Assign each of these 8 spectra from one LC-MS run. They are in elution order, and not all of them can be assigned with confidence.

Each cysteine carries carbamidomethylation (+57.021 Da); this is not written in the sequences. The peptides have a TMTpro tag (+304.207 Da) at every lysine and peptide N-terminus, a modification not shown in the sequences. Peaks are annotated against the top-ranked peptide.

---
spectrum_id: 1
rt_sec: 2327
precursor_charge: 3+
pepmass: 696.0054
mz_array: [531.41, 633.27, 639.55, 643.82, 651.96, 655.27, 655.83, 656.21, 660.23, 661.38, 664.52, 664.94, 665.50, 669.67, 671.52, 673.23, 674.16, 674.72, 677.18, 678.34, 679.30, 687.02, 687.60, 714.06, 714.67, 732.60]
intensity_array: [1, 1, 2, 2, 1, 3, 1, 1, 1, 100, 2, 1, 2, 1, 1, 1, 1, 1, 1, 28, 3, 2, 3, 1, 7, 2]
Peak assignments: -
First choice: no confident match

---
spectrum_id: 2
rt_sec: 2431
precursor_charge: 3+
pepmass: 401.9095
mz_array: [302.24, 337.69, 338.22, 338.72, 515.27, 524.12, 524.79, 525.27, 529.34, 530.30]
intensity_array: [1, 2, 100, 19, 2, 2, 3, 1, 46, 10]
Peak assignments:
529.34 y5
338.22 b3++
530.30 y5 isotope
First choice: RVDPGLSR, 0.60 or anything else, 0.40

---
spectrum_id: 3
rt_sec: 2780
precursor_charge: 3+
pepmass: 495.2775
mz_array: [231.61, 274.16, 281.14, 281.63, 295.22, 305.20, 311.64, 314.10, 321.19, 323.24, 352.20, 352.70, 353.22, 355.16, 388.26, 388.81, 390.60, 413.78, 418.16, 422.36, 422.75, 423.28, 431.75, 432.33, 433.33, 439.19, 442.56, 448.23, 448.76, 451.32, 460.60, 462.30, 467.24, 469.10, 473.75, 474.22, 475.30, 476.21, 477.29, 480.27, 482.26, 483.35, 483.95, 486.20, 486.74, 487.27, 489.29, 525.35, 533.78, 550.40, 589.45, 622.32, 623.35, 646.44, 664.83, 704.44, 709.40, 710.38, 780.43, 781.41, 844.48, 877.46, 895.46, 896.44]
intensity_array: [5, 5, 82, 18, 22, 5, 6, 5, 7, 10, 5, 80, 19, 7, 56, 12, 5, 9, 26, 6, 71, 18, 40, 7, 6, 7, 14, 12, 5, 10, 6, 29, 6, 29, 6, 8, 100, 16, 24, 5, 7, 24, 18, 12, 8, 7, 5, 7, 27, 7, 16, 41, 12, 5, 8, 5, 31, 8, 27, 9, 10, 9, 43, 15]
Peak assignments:
388.26 y4
622.32 y6
311.64 y6++
709.40 y7
355.16 y7++
431.75 b7++
844.48 b7-H2O
422.75 b7-H2O++
646.44 b12-H2O++
589.45 a4
475.30 y5 or b2
623.35 y6 isotope
710.38 y7 isotope
First choice: AVAATGSFSAAAR, 0.35 or anything else, 0.65

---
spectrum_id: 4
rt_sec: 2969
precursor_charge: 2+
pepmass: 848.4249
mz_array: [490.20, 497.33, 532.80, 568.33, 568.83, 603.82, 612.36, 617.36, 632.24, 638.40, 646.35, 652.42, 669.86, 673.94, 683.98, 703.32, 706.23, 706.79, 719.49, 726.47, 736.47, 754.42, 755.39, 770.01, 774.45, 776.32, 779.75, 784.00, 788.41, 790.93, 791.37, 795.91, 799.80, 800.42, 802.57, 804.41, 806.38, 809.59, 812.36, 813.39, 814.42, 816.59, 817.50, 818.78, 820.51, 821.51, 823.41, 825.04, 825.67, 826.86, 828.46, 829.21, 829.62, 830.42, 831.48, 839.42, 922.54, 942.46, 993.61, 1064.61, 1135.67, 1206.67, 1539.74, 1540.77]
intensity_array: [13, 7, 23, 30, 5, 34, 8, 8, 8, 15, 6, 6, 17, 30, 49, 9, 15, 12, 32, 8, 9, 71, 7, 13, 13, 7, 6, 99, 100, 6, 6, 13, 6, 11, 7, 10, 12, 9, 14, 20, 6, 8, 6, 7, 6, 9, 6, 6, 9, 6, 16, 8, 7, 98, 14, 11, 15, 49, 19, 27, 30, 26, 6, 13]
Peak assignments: -
First choice: no confident match

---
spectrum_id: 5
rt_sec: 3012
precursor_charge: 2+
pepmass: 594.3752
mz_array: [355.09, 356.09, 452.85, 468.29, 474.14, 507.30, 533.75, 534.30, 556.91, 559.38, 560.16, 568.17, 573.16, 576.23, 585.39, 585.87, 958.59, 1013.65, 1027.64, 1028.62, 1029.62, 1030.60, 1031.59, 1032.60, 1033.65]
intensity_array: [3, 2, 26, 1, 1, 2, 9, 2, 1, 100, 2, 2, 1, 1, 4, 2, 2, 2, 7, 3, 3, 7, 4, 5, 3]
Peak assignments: -
First choice: unassigned

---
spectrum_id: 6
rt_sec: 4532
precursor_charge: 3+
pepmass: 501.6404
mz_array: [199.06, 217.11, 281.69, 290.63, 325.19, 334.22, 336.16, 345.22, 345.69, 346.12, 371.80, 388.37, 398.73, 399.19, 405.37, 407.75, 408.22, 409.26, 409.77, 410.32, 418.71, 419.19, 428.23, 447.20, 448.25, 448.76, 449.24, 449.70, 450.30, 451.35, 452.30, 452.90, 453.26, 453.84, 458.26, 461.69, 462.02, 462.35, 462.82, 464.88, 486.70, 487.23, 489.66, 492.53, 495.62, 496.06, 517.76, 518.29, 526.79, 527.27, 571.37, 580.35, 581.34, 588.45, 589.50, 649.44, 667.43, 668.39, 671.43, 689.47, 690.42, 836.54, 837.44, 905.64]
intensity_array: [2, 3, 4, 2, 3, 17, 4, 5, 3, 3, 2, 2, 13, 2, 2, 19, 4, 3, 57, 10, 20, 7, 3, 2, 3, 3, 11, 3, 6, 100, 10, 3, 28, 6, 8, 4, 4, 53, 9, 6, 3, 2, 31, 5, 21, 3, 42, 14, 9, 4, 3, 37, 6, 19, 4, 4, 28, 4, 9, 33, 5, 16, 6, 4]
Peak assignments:
451.35 y1
407.75 y4++
588.45 b3
689.47 b4
905.64 b6
453.26 b6++
526.79 b7++
580.35 y2-H2O
398.73 y4-H2O++
449.24 y5-H2O++
671.43 b4-H2O
517.76 b7-H2O++
452.30 y1 isotope
581.34 y2-H2O isotope
589.50 b3 isotope
690.42 b4 isotope
First choice: LGITTDFK, 0.75 or anything else, 0.25

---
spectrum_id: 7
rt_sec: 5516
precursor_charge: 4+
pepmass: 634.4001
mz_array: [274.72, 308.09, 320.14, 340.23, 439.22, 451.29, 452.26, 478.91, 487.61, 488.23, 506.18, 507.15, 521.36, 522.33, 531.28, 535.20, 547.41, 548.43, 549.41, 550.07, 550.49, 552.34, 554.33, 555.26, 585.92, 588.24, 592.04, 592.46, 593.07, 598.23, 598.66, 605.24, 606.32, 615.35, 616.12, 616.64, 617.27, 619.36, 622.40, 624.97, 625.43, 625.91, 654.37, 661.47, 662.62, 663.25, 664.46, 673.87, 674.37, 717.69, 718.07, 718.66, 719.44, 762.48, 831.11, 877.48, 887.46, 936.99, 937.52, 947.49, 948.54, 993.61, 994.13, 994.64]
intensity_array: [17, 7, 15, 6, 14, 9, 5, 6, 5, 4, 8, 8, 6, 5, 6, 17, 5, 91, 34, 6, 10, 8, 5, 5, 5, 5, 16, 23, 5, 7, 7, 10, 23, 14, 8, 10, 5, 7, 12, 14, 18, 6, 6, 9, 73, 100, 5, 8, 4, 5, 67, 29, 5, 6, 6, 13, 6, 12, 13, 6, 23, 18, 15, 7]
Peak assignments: -
First choice: no confident match

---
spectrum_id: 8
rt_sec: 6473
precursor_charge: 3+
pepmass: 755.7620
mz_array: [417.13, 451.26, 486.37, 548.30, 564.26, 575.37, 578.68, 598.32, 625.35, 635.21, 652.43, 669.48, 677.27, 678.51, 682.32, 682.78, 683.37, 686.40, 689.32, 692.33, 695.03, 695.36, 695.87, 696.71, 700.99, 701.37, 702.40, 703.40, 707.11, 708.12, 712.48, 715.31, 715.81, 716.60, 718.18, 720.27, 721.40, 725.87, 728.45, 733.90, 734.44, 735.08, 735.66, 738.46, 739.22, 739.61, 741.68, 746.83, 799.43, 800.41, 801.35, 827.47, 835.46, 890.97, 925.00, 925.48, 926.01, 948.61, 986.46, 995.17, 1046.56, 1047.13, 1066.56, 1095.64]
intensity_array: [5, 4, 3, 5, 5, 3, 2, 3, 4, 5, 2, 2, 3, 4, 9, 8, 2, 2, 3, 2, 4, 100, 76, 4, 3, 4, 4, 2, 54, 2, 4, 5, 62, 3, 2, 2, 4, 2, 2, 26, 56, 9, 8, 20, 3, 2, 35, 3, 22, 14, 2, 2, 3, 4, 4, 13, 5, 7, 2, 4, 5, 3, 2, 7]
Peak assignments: -
First choice: none found

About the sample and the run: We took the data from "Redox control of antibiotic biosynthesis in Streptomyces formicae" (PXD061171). The sample is from Streptomyces formicae. Conditions of this sample: material: whole-cell biomass; medium: SFM agar; time: 5 days growth. Cleaved with trypsin. Instrument used: Orbitrap Eclipse. Fragmentation used: CID. MS2 resolution: low (0.5 m/z tolerance).